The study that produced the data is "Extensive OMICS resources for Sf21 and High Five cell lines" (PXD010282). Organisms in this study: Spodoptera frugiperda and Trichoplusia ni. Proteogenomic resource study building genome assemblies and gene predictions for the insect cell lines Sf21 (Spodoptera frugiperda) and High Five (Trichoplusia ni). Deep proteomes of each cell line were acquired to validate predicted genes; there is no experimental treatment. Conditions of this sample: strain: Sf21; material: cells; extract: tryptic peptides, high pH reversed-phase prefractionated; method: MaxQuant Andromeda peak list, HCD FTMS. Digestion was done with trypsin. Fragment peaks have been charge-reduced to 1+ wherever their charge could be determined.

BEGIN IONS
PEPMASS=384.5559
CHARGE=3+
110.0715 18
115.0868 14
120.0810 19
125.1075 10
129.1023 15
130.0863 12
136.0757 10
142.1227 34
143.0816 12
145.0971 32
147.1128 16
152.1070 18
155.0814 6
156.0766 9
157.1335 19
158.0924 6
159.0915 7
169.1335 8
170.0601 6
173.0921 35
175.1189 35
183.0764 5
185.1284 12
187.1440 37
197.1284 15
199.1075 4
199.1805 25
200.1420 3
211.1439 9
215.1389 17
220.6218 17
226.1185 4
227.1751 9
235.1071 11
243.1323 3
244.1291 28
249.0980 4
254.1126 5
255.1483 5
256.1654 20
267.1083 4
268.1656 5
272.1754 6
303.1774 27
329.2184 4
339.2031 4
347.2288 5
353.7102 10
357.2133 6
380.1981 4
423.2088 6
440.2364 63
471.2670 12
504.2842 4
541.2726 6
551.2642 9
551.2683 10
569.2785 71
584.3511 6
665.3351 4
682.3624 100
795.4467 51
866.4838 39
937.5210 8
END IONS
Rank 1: LTAALLEHGAR (confidence 99%)
Chemical formula: C50H86N16O15 | Theoretical neutral mass: 1150.6459 Da | Bond coverage: 8 of 10
Assigned peaks:
682.36 y6
569.28 y5
440.24 y4
795.45 y7
866.48 y8
187.14 a2
173.09 internal TA
175.12 y1
145.10 internal TA-CO
244.13 internal TAA
303.18 y3
199.18 internal LL-CO
256.17 internal AAL
157.13 internal AL-CO
110.07 immonium H
220.62 y4 2+
215.14 b2
197.13 b2-H2O
115.09 internal AA-CO
143.08 internal AA
185.13 internal AL
551.27 y5-H2O
227.18 internal LL
937.52 y9
357.21 b4
423.21 y4-NH3
155.08 internal TA-H2O
158.09 y1-NH3
268.17 b3-H2O
267.11 internal EH
226.12 internal TAA-H2O
665.34 y6-NH3
329.22 a4
249.10 internal EH-H2O
339.20 b4-H2O
243.13 internal LE